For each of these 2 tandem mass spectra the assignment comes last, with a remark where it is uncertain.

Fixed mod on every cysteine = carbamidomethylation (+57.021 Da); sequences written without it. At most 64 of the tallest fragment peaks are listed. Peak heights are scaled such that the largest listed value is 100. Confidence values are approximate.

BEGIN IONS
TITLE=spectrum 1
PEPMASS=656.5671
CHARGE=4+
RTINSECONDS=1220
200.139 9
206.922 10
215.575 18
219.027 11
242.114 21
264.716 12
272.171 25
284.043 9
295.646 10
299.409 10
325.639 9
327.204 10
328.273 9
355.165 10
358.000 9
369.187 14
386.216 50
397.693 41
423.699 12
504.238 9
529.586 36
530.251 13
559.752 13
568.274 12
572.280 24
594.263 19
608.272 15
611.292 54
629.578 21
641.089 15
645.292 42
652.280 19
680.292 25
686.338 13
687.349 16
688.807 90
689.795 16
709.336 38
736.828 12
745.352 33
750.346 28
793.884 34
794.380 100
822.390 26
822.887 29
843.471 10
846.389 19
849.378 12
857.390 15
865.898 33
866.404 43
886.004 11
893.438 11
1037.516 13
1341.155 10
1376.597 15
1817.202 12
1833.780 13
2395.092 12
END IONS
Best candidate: NIHDNK[+72.0211]VSGPLSGNSANHHADNPR
Assignment confidence: more likely than not, 75%
Peak annotations:
b6: 794.380
y13++: 688.807
y3: 386.216
y17++ iso1: 866.404
y12++: 645.292
b6++: 397.693
y6: 709.336
y15+++: 529.586
y15++: 793.884
y17++: 865.898
y14++: 745.352
y16++ iso1: 822.887
y16++: 822.390
y13-NH3++: 680.292
y2: 272.171
y5: 572.280
y4-H2O++: 242.114
b5: 594.263
y7: 846.389
b13-H2O++: 687.349
y11-NH3++: 608.272
y13: 1376.597
y17-NH3++: 857.390
y3-NH3: 369.187
b9: 1037.516
y10++: 559.752
y7++: 423.699
y14-NH3++: 736.828
b7: 893.438
a2: 200.139

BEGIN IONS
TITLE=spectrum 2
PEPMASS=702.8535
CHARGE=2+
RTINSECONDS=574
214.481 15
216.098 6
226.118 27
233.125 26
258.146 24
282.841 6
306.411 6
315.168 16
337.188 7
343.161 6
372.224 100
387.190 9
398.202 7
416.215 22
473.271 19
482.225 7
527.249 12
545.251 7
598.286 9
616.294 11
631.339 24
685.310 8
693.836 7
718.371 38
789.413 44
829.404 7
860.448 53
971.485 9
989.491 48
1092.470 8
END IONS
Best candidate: TGGK[+72.0211]EAASGTTPQK
Assignment confidence: more likely than not, 75%
Peak annotations:
y3: 372.224
y9: 860.448
y10: 989.491
y8: 789.413
y7: 718.371
internal PQ: 226.118
y6: 631.339
y2-NH3: 258.146
b4: 416.215
y4: 473.271
internal GGK[+72.0211]: 315.168
b5-H2O: 527.249
b6: 616.294
y10-H2O: 971.485
b6-H2O: 598.286
internal GK[+72.0211]E: 387.190
b5: 545.251
b4-H2O: 398.202
b3: 216.098

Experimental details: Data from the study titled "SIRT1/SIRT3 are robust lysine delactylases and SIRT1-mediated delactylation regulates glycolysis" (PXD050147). The sample material stems from Homo sapiens. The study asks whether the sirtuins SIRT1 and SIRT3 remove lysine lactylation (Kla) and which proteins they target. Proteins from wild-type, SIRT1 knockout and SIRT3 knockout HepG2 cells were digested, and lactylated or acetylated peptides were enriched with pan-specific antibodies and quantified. Experimental condition: strain: HepG2; material: cells; health: hepatoblastoma; genotype: SIRT1 knockout; extract: lysine lactylation peptide enrichment (pan anti-Kla). Digestion enzyme: trypsin. Spectra were acquired by HCD fragmentation; the instrument was Q Exactive HF.